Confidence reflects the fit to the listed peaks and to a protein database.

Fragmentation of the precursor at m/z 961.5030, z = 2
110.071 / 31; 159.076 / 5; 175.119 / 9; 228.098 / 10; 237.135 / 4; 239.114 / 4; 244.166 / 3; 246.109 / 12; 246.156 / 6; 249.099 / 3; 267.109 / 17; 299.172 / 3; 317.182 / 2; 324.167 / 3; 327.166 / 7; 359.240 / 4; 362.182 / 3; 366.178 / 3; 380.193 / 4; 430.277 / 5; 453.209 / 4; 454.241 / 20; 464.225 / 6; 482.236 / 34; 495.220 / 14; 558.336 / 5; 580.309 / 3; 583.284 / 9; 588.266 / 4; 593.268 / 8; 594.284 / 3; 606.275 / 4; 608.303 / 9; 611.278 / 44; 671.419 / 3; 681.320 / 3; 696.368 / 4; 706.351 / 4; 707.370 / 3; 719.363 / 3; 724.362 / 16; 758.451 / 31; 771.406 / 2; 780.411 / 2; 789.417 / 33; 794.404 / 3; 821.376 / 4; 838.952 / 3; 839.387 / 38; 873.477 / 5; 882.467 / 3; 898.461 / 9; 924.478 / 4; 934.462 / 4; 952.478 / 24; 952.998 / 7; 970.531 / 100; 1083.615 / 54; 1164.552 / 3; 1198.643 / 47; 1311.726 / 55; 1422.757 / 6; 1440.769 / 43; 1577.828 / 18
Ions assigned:
110.071  imm H
159.076  b2
175.119  y1
228.098  b3-H2O
237.135  int(VH)
239.114  int(HE-CO)
246.109  b3
246.156  y2
249.099  int(HE-H2O)
267.109  int(HE)
324.167  int(SVH)
327.166  b4-H2O
359.240  y3
362.182  int(HEL-H2O)
366.178  int(VHE)
380.193  int(HEL)
430.277  y4
453.209  int(SVHE)
454.241  a5
464.225  b5-H2O
482.236  b5
495.220  int(HELD)
558.336  y5
583.284  a6
593.268  b6-H2O
611.278  b6
671.419  y6
696.368  a7
706.351  b7-H2O
724.362  b7
758.451  y7
780.411  y14-H2O++
789.417  y14++
821.376  b8-H2O
838.952  y15++
839.387  b8
873.477  y8
882.467  y16++
924.478  a9
934.462  b9-H2O
952.478  b9
952.998  prec-NH3++
970.531  y9
1083.615  y10
1164.552  b11
1198.643  y11
1311.726  y12
1422.757  y13-H2O
1440.769  y13
1577.828  y14
Rank 1: SASVHELDLPDSLQAIAR
ID confidence: firm, 99%
Precursor error: +0.5 ppm
Matched intensity: 94%
Cleavages seen: 16 of 17
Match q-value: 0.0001
Protein match: D-3-phosphoglycerate dehydrogenase (GQ588_01340, A0A857DFJ4)
Position in protein: 38-55
Precursor neutral mass: 1920.991 Da

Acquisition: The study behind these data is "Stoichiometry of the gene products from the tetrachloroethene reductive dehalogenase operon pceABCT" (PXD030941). The sample was sourced from Dehalobacter restrictus. The proteins were cleaved with trypsin. Acquired on Orbitrap Exploris 480 with HCD.